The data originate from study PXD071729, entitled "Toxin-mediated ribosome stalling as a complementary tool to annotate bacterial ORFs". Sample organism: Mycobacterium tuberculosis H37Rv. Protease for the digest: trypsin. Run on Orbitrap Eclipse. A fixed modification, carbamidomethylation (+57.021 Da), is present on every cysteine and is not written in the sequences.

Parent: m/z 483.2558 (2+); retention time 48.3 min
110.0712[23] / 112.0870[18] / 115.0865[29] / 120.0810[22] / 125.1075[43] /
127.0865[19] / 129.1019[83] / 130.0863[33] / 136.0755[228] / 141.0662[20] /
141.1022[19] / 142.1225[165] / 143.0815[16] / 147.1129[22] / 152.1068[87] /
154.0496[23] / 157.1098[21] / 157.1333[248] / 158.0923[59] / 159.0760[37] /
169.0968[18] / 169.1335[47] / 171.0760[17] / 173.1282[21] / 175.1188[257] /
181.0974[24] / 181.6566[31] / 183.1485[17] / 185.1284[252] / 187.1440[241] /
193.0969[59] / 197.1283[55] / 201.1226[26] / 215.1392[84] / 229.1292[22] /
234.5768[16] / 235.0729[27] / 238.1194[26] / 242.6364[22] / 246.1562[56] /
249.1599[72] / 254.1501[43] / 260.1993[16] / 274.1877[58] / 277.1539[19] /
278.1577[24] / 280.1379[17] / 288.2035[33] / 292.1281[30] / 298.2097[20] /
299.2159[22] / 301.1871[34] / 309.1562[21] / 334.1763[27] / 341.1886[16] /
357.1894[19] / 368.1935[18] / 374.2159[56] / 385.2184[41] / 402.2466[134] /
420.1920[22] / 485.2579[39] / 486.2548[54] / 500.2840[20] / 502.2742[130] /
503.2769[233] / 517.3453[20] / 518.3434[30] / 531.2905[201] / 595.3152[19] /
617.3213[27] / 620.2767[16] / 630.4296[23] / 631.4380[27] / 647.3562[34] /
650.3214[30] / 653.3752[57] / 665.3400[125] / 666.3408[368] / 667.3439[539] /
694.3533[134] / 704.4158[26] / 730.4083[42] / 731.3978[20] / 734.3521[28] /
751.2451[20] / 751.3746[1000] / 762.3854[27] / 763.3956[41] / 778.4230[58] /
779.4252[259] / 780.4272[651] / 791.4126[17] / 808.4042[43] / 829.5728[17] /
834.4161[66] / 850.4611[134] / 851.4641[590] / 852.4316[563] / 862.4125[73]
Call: LTGYENLR, high
Modifications: none
Share of listed intensity explained: 29%
Bond coverage: 6 of 7
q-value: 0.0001
Protein: Fluoroquinolones export ATP-binding protein Rv2688c (Rv2688c, P9WQL7)
Observed mass: 964.497 Da
Stretches of unproven order: L1-T2
Interpreted peaks:
751.3746	y6
175.1188	y1
187.1440	a2
136.0755	immonium Y
531.2905	y4
402.2466	y3
694.3533	y5
215.1392	b2
834.4161	y7-H2O
158.0923	y1-NH3
197.1283	b2-H2O
254.1501	b3-H2O
385.2184	y3-NH3
288.2035	y2
734.3521	y6-NH3
157.1098	y1-H2O
112.0870	immonium R-NH3
Probable second peptide in the scan: IALYQQAR, 2+, precursor 481.77. Ions: b2 185.1284, y2 246.1562, y3 374.2159, y4 502.2742, y5 665.3400, y6 778.4230